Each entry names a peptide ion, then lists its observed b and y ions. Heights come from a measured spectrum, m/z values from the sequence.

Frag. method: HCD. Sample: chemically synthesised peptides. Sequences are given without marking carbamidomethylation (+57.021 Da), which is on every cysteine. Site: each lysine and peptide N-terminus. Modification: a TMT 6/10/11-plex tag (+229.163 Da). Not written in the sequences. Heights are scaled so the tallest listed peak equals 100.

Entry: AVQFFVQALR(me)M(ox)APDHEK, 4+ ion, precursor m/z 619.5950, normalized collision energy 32
301.207	6	b1
321.692	100	y3++
376.276	61	y1
400.276	13	b2
427.732	34	y5++
463.251	7	y6++
505.318	93	y2
518.947	13	y11+++
528.334	60	b3
536.768	6	y7++
551.970	16	y12+++
600.992	9	y13+++
621.827	10	y8++
642.377	28	y3
657.687	31	b15+++
675.403	99	b4
678.369	14	y9++
692.701	6	y15+++
700.701	26	b16+++
702.422	4	b10++
713.887	29	y10++
725.724	5	y16+++
757.404	11	y4
775.939	6	b11++
777.917	62	y11++
811.458	27	b12++
822.471	52	b5
827.451	30	y12++
854.457	10	y5
900.985	7	y13++
917.498	57	b14++
921.540	12	b6
974.519	5	y14++

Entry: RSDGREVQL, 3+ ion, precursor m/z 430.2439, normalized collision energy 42
132.102	46	y1
193.639	29	b1++
237.155	7	b2++
260.160	3	y2
294.669	100	b3++
322.690	5	y5++
323.180	15	b4++
386.271	5	b1
401.230	19	b5++
465.751	19	b6++
515.286	36	b7++
644.373	7	y5
645.352	15	b4
701.394	20	y6
903.453	5	y8

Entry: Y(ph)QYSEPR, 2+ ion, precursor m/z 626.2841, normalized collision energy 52
175.119	100	y1
272.172	100	y2
401.214	2	y3
473.200	46	b1
488.246	4	y4
601.258	31	b2
651.310	2	y5
764.322	6	b3
779.368	1	y6
851.354	2	b4